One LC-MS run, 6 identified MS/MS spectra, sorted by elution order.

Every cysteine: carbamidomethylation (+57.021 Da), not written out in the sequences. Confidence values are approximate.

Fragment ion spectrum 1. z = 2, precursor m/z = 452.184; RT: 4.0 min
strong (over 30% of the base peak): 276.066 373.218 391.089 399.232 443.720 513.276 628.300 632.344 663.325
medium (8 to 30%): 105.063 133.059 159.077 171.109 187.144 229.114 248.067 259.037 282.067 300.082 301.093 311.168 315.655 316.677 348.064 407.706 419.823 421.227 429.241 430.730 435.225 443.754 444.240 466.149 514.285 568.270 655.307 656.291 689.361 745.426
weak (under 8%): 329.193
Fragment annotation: [(513.276, "y5"), (628.300, "y6"), (276.066, "b2"), (391.089, "b3"), (248.067, "a2")]
Sequences that fit: {"DCDPGSPR": 0.90}
Protein match: Vigilin (HDLBP, Q00341)
Residues: 939-946

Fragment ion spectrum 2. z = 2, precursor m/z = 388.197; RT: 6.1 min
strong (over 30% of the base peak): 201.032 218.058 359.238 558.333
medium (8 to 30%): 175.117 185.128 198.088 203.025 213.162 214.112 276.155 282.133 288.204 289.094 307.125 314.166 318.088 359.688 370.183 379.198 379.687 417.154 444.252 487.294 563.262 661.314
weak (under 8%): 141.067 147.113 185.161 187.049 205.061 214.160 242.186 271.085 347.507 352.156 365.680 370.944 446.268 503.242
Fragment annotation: [(558.333, "y5"), (218.058, "b2"), (359.238, "y3"), (175.117, "y1"), (487.294, "y4"), (379.687, "parent-17^2"), (379.198, "parent-18^2"), (185.128, "internal AL"), (417.154, "b4"), (288.204, "y2"), (359.688, "y6^2"), (289.094, "b3"), (271.085, "b3-18")]
Sequences that fit: {"GCAQALR": 0.99}
Protein match: Adenosylhomocysteinase (AHCY, P23526)
Residues: 227-233

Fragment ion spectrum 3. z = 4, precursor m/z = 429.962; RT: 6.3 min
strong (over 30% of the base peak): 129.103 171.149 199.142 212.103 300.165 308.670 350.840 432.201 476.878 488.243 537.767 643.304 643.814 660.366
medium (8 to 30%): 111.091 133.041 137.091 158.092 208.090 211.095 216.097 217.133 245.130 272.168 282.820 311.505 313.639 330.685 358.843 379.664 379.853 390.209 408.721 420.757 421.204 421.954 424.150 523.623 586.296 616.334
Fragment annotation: [(537.767, "b9^2"), (432.201, "y3"), (643.304, "y5"), (272.168, "y2"), (313.639, "y5-17^2"), (586.296, "b10^2"), (133.041, "C(cam) immonium"), (358.843, "b9^3"), (379.664, "y6^2"), (158.092, "y1-17"), (208.090, "y3-17^2")]
Sequences that fit: {"VKEHHQSLDPNCPR": 0.90}
Protein match: Cytochrome P450 2E1 (CYP2E1, P05181)
Residues: 250-263

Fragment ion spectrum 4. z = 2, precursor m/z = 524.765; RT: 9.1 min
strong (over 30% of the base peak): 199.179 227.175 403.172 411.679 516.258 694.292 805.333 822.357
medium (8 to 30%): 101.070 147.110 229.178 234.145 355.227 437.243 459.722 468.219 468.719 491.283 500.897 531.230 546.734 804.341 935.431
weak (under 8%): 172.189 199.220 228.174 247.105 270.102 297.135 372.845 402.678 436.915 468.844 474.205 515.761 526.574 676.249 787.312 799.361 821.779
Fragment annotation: [(227.175, "b2"), (199.179, "a2"), (822.357, "y6"), (516.258, "parent-17^2"), (694.292, "y5"), (411.679, "y6^2"), (403.172, "y6-17^2"), (805.333, "y6-17"), (234.145, "y2"), (804.341, "y6-18"), (468.219, "y7^2"), (101.070, "Q immonium"), (355.227, "b3"), (531.230, "y4"), (147.110, "y1"), (935.431, "y7"), (515.761, "parent-18^2"), (402.678, "y6-18^2")]
Sequences that fit: {"LIQYCHSK": 0.99}

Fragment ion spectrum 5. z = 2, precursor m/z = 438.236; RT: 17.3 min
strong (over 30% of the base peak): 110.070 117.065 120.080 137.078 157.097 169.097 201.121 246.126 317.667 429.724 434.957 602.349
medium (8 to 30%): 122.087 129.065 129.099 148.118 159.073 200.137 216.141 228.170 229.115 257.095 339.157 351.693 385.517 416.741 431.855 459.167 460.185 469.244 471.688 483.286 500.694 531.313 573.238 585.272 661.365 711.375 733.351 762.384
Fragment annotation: [(246.126, "a2"), (602.349, "y6"), (429.724, "parent-17^2"), (531.313, "y5"), (460.185, "b4"), (228.170, "y2-18"), (200.137, "y4-17^2")]
Sequences that fit: {"CLADAVVK": 0.90}
Protein match: MICOS complex subunit MIC10 (MICOS10, Q5TGZ0)
Residues: 13-20

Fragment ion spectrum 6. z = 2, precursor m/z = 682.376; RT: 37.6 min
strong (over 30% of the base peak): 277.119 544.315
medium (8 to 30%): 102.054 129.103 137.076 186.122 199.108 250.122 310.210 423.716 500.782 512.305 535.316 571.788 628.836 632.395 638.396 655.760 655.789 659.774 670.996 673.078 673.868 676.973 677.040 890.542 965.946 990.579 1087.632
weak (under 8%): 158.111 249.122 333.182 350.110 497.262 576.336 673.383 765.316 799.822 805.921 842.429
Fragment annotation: [(544.315, "y10^2"), (277.119, "b2"), (199.108, "internal PT"), (102.054, "E immonium"), (673.868, "parent-17^2"), (1087.632, "y10"), (535.316, "y10-18^2"), (512.305, "internal PTSIL"), (990.579, "y9"), (129.103, "y1-18"), (249.122, "a2"), (673.383, "parent-18^2"), (576.336, "y5")]
Sequences that fit: {"FEPTSILQTLSK": 0.90}
Protein match: Acyl-coenzyme A synthetase ACSM3, mitochondrial (ACSM3, Q53FZ2)
Residues: 306-317

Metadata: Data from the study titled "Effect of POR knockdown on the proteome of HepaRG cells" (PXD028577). Species sampled: Homo sapiens. The sample: strain: HepaRG; material: differentiated HepaRG cells; genotype: vector control. Proteolysis: trypsin. For these measurements the instrument was 6550 iFunnel Q-TOF LC/MS.